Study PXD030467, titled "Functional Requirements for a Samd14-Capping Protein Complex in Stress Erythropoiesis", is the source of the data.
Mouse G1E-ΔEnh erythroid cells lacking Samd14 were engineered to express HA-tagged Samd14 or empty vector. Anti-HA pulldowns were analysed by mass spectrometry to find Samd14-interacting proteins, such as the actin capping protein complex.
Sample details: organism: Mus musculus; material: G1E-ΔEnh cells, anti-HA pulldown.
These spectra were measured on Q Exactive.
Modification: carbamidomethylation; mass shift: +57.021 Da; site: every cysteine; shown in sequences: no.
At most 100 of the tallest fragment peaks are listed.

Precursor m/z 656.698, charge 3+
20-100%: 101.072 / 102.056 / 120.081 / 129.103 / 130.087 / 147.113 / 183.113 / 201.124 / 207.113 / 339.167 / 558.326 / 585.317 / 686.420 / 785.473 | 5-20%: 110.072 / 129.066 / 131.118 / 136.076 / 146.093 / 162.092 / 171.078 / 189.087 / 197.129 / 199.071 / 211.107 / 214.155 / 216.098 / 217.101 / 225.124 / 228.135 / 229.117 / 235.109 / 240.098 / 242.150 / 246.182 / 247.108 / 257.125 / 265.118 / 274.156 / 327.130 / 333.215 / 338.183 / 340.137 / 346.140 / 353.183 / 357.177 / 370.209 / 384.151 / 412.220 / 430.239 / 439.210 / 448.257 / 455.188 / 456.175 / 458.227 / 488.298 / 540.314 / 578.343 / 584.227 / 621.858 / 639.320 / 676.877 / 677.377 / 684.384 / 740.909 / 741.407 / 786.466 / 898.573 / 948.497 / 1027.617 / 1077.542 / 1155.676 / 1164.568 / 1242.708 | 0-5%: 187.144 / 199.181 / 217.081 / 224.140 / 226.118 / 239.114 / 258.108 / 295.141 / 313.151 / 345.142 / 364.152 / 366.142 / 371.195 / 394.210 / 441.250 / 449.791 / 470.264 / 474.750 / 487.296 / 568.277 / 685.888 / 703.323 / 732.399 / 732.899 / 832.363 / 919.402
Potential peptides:
- Q[+0.9840]VQLQQSGAELVKPGASVK - probable
- QVQ[+0.9840]LQQSGAELVKPGASVK - outside chance
Formula: C85H146N24O29; Theoretical neutral mass: 1967.0688 Da; Backbone bonds with an ion: 13 of 18; Residues the ladder does not order: Q1-V2, G8-A9, L11-V12, P14-A16
Peak annotations for the first candidate: y1+ at 147.113, y2+ at 246.182, y3+ at 333.215, y6+ at 558.326, y7+ at 686.420, y9+ at 898.573, y9++ at 449.791, y10+ at 1027.617, y12+ at 1155.676, y12++ at 578.343, y13+ at 1242.708, y13++ at 621.858, y14++ at 685.888, b2+ at 229.117, b3+ at 357.177, b4+ at 470.264, y1-H2O+ at 129.103, y1-NH3+ at 130.087, y6-H2O+ at 540.314, y14-H2O++ at 676.877, y14-NH3++ at 677.377, y15-H2O++ at 740.909, y15-NH3++ at 741.407, b2-H2O+ at 211.107, b3-H2O+ at 339.167, a1+ at 102.056, a2+ at 201.124, internal SGA at 216.098, internal PGA at 226.118, internal GAE-H2O at 240.098, internal GAE at 258.108, internal PGAS at 313.151, internal SGAE at 345.142, internal QLQ at 370.209, internal GAEL at 371.195, internal PGASV at 412.220, immonium Q at 101.072